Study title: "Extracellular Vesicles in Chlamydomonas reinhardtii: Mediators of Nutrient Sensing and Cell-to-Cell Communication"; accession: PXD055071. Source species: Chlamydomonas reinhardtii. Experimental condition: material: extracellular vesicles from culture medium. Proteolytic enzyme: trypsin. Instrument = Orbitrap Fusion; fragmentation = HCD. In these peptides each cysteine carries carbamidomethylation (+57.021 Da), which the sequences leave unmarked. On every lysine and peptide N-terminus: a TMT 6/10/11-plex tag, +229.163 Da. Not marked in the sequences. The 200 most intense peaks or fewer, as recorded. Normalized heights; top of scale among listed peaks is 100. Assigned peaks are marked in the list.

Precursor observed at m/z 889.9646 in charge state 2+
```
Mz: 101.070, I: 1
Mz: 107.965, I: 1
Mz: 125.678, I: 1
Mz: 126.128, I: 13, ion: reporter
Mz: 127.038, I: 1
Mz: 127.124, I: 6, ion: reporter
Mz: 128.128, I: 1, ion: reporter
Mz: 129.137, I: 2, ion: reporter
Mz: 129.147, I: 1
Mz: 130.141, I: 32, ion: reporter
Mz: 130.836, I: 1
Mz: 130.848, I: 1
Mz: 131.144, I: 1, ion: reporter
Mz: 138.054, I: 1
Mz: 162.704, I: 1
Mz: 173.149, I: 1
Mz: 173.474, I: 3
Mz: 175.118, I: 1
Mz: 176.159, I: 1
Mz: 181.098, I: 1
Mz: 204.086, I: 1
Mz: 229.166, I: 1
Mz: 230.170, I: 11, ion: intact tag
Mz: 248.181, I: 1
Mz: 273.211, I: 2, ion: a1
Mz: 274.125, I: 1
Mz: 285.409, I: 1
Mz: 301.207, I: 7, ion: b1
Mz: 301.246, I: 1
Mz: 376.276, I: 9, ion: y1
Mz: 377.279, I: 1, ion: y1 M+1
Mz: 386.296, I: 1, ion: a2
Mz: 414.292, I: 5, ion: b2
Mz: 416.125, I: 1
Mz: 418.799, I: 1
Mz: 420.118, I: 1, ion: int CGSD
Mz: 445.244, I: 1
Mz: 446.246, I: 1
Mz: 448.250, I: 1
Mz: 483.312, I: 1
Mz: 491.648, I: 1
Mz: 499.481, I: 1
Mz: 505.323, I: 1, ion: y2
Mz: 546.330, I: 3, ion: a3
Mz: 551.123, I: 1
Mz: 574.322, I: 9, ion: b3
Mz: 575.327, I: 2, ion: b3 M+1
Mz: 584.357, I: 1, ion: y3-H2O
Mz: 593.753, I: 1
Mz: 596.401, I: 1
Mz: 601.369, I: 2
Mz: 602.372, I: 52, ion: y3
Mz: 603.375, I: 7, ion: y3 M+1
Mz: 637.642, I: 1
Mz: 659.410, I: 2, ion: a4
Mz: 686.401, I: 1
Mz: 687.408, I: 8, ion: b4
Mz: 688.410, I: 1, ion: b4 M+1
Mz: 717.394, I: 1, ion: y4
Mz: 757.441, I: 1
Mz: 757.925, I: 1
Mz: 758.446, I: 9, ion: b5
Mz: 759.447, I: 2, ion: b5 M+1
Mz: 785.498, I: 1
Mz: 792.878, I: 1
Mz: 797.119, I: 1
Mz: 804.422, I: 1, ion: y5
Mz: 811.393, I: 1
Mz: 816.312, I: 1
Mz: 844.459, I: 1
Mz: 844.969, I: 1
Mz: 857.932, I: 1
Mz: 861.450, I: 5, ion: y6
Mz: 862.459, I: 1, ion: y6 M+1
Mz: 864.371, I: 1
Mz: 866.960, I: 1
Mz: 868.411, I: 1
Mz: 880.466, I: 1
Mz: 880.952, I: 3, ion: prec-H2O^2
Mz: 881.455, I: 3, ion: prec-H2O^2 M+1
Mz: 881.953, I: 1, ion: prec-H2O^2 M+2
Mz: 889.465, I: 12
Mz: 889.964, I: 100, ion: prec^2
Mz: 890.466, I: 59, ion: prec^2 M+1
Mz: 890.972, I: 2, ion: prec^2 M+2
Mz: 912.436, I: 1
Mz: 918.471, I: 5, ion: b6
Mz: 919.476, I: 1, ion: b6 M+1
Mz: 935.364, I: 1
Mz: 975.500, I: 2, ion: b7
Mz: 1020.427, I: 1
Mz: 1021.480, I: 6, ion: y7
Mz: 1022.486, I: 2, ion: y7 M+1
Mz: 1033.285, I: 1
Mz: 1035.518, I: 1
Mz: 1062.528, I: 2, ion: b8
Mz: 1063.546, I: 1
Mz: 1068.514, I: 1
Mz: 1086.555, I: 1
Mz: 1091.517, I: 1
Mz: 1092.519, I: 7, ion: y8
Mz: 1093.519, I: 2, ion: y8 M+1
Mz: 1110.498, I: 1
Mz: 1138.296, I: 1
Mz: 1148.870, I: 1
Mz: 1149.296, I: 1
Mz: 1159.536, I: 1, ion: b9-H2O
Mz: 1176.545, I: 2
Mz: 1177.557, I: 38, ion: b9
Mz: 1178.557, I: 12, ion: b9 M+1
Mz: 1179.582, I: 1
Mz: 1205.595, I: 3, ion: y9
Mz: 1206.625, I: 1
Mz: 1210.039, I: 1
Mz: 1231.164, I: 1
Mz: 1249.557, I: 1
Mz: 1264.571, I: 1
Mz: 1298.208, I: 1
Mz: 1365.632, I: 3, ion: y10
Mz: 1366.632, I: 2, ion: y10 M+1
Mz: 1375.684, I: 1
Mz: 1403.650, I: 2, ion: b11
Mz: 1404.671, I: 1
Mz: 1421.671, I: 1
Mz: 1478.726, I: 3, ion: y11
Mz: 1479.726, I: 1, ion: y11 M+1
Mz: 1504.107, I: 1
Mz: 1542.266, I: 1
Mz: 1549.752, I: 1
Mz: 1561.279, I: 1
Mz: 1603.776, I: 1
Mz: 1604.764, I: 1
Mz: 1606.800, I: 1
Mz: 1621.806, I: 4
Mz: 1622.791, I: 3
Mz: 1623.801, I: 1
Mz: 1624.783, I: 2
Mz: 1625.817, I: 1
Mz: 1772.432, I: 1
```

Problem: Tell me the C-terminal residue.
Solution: It is lysine (K).

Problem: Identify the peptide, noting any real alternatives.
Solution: ALCLACGSDPEK (confidence 99%)

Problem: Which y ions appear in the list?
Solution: y1, y2, y3, y4, y5, y6, y7, y8, y9, y10 and y11.

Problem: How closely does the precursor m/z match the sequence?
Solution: Taking 889.9627 as the calculated m/z, the error equals +2.1 ppm.

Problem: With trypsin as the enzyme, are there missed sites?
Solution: Missed cleavages: none.

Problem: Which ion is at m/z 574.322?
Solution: Assignment for m/z 574.322: b3, i.e. the first 3 residues (ALC), charge 1+.